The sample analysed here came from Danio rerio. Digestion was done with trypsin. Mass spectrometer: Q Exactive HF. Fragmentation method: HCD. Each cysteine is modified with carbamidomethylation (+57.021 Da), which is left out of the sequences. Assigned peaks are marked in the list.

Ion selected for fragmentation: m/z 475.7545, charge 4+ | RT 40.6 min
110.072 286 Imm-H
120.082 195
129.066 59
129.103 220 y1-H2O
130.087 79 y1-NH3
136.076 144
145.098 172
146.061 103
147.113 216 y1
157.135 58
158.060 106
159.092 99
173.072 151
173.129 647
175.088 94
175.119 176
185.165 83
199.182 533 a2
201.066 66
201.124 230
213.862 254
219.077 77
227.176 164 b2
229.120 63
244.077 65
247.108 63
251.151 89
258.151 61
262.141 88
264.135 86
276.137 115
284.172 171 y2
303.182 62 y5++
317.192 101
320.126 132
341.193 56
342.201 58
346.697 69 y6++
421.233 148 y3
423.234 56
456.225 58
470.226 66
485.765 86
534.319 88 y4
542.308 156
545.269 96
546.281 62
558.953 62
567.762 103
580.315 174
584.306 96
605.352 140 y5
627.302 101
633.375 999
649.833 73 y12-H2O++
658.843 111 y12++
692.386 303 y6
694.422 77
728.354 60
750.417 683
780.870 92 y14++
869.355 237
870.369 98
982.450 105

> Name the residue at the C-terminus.
Residue: lysine (K).

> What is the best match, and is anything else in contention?
ILLDEHTSADLSALHHK 99%

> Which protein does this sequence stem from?
GTPase IMAP family member 8 (LOC100007727, A0AB32TFF9), residues 1764 to 1780 (shared; other genes: 1).

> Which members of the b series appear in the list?
b2.

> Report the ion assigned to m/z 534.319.
The ion at m/z 534.319 is y4, corresponding to the last 4 residues (LHHK), charge 1+.

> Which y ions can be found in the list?
y1, y2, y3, y4, y5, y6, y12 and y14.